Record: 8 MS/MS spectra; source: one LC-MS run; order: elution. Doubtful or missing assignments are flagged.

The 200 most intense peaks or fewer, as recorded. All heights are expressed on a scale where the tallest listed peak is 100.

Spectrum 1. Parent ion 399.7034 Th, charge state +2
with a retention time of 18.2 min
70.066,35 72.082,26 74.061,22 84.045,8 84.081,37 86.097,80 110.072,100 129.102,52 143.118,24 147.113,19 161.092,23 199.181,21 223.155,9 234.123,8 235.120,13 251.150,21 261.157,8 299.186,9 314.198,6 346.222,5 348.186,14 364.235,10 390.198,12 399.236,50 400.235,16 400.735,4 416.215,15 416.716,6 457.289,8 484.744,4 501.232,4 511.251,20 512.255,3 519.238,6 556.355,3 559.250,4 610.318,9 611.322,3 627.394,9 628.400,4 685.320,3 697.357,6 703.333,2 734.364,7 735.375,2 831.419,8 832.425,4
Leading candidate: TSVYSNK
Assignment confidence: 99%
Modified residues: none
Calculated monoisotopic mass: 797.3919 Da
Fragment assignments:
- 72.082: V immonium
- 74.061: a1
- 84.081: K-17 immonium
- 129.102: y1-18
- 147.113: y1
- 161.092: a2
- 261.157: y2
- 348.186: y3
- 511.251: y4
- 512.255: y4 M+1
- 610.318: y5
- 611.322: y5 M+1
- 697.357: y6

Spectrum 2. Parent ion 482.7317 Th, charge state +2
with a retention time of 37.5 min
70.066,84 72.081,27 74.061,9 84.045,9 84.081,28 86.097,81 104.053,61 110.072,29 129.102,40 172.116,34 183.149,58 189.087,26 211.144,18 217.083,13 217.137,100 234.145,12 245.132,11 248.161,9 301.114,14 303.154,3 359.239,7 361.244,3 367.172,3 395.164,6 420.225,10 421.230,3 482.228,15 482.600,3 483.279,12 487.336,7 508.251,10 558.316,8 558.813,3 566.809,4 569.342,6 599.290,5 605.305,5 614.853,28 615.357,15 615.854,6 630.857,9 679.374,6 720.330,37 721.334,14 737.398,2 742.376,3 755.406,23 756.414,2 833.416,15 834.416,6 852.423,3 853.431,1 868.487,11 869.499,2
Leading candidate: MLGNEWSK
Assignment confidence: 98%
Modified residues: none
Calculated monoisotopic mass: 963.4484 Da
Fragment assignments:
- 84.045: E-18 immonium
- 84.081: K-17 immonium
- 86.097: L/I immonium
- 104.053: M immonium
- 129.102: y1-18
- 217.137: a2
- 234.145: y2
- 245.132: b2
- 301.114: internal GNE
- 420.225: y3
- 421.230: y3 M+1
- 720.330: y6
- 721.334: y6 M+1
- 833.416: y7
- 834.416: y7 M+1

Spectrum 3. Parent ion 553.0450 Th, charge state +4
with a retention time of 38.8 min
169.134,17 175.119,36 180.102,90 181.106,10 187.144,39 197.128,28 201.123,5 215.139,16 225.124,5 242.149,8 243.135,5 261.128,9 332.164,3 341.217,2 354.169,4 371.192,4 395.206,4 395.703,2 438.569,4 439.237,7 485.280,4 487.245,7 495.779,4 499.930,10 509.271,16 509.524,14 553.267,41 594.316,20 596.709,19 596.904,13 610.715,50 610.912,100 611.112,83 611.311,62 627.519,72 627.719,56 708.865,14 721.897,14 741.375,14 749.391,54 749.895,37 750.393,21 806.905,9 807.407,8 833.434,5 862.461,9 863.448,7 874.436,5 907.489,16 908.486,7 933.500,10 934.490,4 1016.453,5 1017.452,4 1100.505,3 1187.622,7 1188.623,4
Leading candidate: LQELLDPSPQRDSQAVKER
Assignment confidence: 90%
Modified residues: none
Calculated monoisotopic mass: 2208.1499 Da
Fragment assignments:
- 175.119: y1
- 225.124: b2-17
- 242.149: b2
- 354.169: b3-17
- 371.192: b3
- 438.569: y11(3+)
- 499.930: y13(3+)
- 749.391: y13(2+)
- 749.895: y13(2+) M+1
- 750.393: y13(2+) M+2
- 806.905: y14(2+)
- 807.407: y14(2+) M+1
- 863.448: y15(2+)

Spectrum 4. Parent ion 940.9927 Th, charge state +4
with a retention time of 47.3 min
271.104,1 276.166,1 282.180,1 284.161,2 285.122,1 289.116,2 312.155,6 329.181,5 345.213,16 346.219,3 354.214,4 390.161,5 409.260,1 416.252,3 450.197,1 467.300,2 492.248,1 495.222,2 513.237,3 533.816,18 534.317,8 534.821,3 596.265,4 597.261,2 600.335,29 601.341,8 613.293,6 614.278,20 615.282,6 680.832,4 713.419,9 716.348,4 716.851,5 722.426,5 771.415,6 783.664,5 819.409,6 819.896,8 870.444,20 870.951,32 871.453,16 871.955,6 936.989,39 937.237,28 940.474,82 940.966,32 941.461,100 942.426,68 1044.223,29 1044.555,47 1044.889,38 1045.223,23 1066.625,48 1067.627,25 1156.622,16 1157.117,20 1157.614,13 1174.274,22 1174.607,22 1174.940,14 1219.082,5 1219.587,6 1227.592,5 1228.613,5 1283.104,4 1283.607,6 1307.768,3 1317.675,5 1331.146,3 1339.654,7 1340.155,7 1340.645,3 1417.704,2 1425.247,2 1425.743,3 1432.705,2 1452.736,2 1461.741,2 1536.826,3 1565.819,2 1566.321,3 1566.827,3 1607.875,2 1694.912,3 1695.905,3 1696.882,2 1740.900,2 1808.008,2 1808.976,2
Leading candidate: QLSSNTPALSQNHAPQAHALSANDQLPQKLPSAPTK
Assignment confidence: 90%
Modified residues: none
Calculated monoisotopic mass: 3759.9292 Da
Fragment assignments:
- 271.104: internal SSN-18
- 282.180: internal PAL
- 289.116: internal SSN
- 312.155: b3-17
- 329.181: b3
- 345.213: y3
- 346.219: y3 M+1
- 354.214: internal PQK
- 390.161: internal SSNT
- 416.252: y4
- 467.300: internal LPQK
- 513.237: b5-17
- 533.816: y10(2+)
- 534.317: y10(2+) M+1
- 534.821: y10(2+) M+2
- 600.335: y6
- 601.341: y6 M+1
- 613.293: b6-18
- 614.278: b6-17
- 615.282: b6-17 M+1
- 680.832: b13-18(2+)
- 713.419: y7
- 716.348: b14-18(2+)
- 716.851: b14-17(2+)
- 771.415: y22(3+)
- 1044.223: y30(3+)
- 1044.555: y30(3+) M+1
- 1044.889: y30(3+) M+2
- 1045.223: y30(3+) M+3
- 1066.625: y10
- 1067.627: y10 M+1
- 1156.622: y22(2+)
- 1157.117: y22(2+) M+1
- 1157.614: y22(2+) M+2
- 1219.082: b24-17(2+)
- 1219.587: b24-17(2+) M+1
- 1227.592: b24(2+)
- 1283.104: b25-17(2+)
- 1283.607: b25-17(2+) M+1
- 1307.768: y12
- 1317.675: y25(2+)
- 1339.654: b26-17(2+)
- 1340.155: b26-17(2+) M+1
- 1340.645: b26-17(2+) M+2
- 1425.247: y27(2+)
- 1425.743: y27(2+) M+1
- 1536.826: y14
- 1565.819: y30(2+)
- 1566.321: y30(2+) M+1
- 1566.827: y30(2+) M+2
- 1607.875: y15
- 1694.912: y16
- 1695.905: y16 M+1
- 1808.008: y17

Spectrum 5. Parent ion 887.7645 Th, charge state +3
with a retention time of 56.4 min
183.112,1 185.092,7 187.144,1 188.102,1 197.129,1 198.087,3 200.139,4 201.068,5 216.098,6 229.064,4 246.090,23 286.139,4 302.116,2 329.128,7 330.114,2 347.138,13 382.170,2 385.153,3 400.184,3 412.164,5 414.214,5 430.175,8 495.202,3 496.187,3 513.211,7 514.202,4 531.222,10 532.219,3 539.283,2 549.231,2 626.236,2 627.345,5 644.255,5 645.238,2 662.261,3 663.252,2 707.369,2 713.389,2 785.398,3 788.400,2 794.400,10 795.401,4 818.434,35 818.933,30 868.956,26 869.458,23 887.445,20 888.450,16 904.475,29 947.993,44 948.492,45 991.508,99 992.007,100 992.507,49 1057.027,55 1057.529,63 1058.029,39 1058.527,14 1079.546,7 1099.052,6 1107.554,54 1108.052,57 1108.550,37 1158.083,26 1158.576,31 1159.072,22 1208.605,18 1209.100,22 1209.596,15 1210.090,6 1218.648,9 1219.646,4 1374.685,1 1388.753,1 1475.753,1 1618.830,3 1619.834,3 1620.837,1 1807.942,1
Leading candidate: MNTTTMSSATPNSSIRPVFGGSVYR
Assignment confidence: 90%
Modified residues: none
Calculated monoisotopic mass: 2660.2687 Da
Fragment assignments:
- 188.102: internal NT-28
- 197.129: internal PV
- 198.087: internal NT-18
- 216.098: internal NT
- 229.064: b2-17
- 246.090: b2
- 329.128: b3-18
- 330.114: b3-17
- 347.138: b3
- 400.184: internal TPNS
- 430.175: b4-18
- 531.222: b5-18
- 549.231: b5
- 662.261: b6-18
- 663.252: b6-17
- 785.398: y7
- 818.434: y15(2+)
- 818.933: y15(2+) M+1
- 868.956: y16(2+)
- 869.458: y16(2+) M+1
- 904.475: y17(2+)
- 947.993: y18(2+)
- 948.492: y18(2+) M+1
- 991.508: y19(2+)
- 992.007: y19(2+) M+1
- 992.507: y19(2+) M+2
- 1057.027: y20(2+)
- 1057.529: y20(2+) M+1
- 1058.029: y20(2+) M+2
- 1058.527: y20(2+) M+3
- 1107.554: y21(2+)
- 1108.052: y21(2+) M+1
- 1108.550: y21(2+) M+2
- 1158.083: y22(2+)
- 1158.576: y22(2+) M+1
- 1159.072: y22(2+) M+2
- 1208.605: y23(2+)
- 1209.100: y23(2+) M+1
- 1209.596: y23(2+) M+2
- 1210.090: y23(2+) M+3
- 1618.830: y15-17
- 1619.834: y15-17 M+1
- 1620.837: y15-17 M+2
- 1807.942: y17

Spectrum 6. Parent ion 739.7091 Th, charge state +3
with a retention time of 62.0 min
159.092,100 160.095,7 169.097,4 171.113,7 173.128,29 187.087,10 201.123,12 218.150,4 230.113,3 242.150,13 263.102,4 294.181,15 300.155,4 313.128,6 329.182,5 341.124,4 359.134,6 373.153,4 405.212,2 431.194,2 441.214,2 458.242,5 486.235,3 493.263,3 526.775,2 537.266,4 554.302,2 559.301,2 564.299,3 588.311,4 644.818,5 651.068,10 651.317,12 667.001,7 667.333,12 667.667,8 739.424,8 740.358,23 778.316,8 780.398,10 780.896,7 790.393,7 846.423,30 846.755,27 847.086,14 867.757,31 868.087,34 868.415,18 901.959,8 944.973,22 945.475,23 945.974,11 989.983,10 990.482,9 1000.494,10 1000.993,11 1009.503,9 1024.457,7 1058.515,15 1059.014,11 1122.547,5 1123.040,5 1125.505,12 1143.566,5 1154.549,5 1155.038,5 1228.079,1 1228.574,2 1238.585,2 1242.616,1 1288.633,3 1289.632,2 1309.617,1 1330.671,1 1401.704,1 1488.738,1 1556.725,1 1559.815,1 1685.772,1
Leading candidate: SLQSLEASLHAMESTRESLK
Assignment confidence: 60%
Fragment assignments:
- 173.128: a2
- 201.123: b2
- 329.182: b3
- 644.818: y11(2+)
- 780.398: y14(2+)
- 780.896: y14(2+) M+1
- 944.973: y17(2+)
- 945.475: y17(2+) M+1
- 945.974: y17(2+) M+2
- 1000.494: y18-17(2+)
- 1000.993: y18-17(2+) M+1
- 1288.633: y11
- 1289.632: y11 M+1
- 1401.704: y12
- 1488.738: y13

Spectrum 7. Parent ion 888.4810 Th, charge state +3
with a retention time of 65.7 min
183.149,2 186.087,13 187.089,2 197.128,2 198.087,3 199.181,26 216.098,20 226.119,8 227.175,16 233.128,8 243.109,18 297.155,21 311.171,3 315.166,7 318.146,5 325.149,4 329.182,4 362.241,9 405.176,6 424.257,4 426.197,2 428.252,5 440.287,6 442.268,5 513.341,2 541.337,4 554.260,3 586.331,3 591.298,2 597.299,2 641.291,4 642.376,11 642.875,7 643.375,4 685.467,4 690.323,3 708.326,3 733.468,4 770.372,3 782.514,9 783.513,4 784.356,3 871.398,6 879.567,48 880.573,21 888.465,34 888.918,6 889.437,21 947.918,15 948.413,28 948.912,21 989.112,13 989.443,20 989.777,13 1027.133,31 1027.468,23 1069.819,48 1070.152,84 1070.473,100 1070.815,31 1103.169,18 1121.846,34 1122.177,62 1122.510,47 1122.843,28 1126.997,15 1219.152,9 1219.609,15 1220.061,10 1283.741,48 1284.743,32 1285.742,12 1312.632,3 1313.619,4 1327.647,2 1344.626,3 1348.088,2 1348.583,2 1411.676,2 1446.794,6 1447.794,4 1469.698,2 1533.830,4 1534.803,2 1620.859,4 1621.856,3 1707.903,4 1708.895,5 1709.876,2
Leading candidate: LLSQVSGASLSSSYPYGSPPPLISKK
Assignment confidence: 90%
Modified residues: none
Calculated monoisotopic mass: 2662.4218 Da
Fragment assignments:
- 198.087: internal SGA-18
- 199.181: a2
- 216.098: internal SGA
- 227.175: b2
- 297.155: internal SQV-18
- 311.171: internal LSQ-18
- 315.166: internal SQV
- 318.146: internal PYG
- 329.182: internal LSQ
- 362.241: y3
- 405.176: internal PYGS
- 424.257: b4-18
- 428.252: internal LSQV
- 440.287: y8(2+)
- 442.268: b4
- 513.341: a5
- 541.337: b5
- 642.376: y12(2+)
- 642.875: y12(2+) M+1
- 643.375: y12(2+) M+2
- 685.467: y6
- 782.514: y7
- 783.513: y7 M+1
- 879.567: y8
- 880.573: y8 M+1
- 1219.152: y24(2+)
- 1283.741: y12
- 1284.743: y12 M+1
- 1285.742: y12 M+2
- 1446.794: y13
- 1447.794: y13 M+1
- 1533.830: y14
- 1620.859: y15
- 1621.856: y15 M+1
- 1707.903: y16
- 1708.895: y16 M+1

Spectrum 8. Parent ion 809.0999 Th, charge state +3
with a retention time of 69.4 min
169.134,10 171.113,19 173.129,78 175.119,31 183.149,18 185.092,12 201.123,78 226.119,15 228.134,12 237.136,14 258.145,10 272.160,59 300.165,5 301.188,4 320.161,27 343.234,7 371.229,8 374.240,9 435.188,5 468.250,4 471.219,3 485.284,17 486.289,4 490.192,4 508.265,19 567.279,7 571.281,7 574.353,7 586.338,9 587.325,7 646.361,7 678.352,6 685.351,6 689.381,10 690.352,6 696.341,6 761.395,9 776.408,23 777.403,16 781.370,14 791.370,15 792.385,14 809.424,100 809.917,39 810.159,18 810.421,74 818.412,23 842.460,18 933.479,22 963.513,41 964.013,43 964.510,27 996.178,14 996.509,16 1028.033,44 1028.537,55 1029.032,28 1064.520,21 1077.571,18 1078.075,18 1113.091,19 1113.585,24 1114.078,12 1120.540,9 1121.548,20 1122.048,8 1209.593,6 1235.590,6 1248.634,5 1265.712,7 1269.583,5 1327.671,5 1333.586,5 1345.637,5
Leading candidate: SLAVEGNAGDFVGLDRLHSLVQK
Assignment confidence: 90%
Modified residues: none
Calculated monoisotopic mass: 2424.2761 Da
Fragment assignments:
- 171.113: internal AV
- 173.129: a2
- 201.123: b2
- 228.134: internal VQ
- 258.145: y2-17
- 272.160: b3
- 343.234: a4
- 371.229: b4
- 374.240: y3
- 574.353: y5
- 792.385: b16-18(2+)
- 842.460: y15(2+)
- 963.513: y18(2+)
- 964.013: y18(2+) M+1
- 964.510: y18(2+) M+2
- 1028.033: y19(2+)
- 1028.537: y19(2+) M+1
- 1029.032: y19(2+) M+2
- 1077.571: y20(2+)
- 1078.075: y20(2+) M+1
- 1113.091: y21(2+)
- 1113.585: y21(2+) M+1
- 1114.078: y21(2+) M+2

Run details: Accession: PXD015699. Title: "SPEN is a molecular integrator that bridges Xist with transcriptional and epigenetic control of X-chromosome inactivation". Source organism: Mus musculus. Sample details: material: nuclear extract; extract: GFP-trap immunoprecipitate. The digest was prepared with trypsin. Instrument = Q Exactive HF-X; fragmentation = HCD.